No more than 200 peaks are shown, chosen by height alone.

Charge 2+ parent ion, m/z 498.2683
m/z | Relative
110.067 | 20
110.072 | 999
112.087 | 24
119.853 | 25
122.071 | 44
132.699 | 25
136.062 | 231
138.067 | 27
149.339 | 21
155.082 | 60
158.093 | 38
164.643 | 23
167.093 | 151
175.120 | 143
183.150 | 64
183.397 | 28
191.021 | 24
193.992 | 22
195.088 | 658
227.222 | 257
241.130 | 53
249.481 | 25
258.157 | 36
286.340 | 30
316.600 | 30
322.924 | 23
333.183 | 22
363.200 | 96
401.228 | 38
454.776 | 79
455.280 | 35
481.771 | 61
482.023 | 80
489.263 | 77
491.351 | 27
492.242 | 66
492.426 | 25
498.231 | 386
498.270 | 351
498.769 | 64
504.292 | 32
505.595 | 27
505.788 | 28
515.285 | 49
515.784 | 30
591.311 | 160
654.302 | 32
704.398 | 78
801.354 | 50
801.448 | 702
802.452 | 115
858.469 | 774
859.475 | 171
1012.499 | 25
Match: HGPIVESTR (almost certain)
Elemental formula: C42H70N14O14
Theoretical neutral mass: 994.5196 Da
Precursor error: +2.5 ppm
Bond coverage: 7 of 8
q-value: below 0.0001
Protein match: Emerin (Emery-Dreifuss muscular dystrophy) (emd, E9QIK0)
Taxon: Danio rerio
Residues whose order the peaks leave open: S7-T8
Labelled peaks:
110.072 → immonium H
112.087 → immonium R-NH3
155.082 → int(GP)
158.093 → y1-NH3
167.093 → a2
175.120 → y1
195.088 → b2
258.157 → y2-H2O
363.200 → y3
401.228 → y7++
489.263 → precursor-H2O++
492.242 → y4
498.270 → precursor++
498.769 → precursor++ iso1
504.292 → b5
591.311 → y5
704.398 → y6
801.448 → y7
802.452 → y7 iso1
858.469 → y8
859.475 → y8 iso1

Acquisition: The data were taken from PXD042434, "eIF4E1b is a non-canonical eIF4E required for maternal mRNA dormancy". The sample comes from Danio rerio. Digestion enzyme: trypsin. Fragmentation = HCD.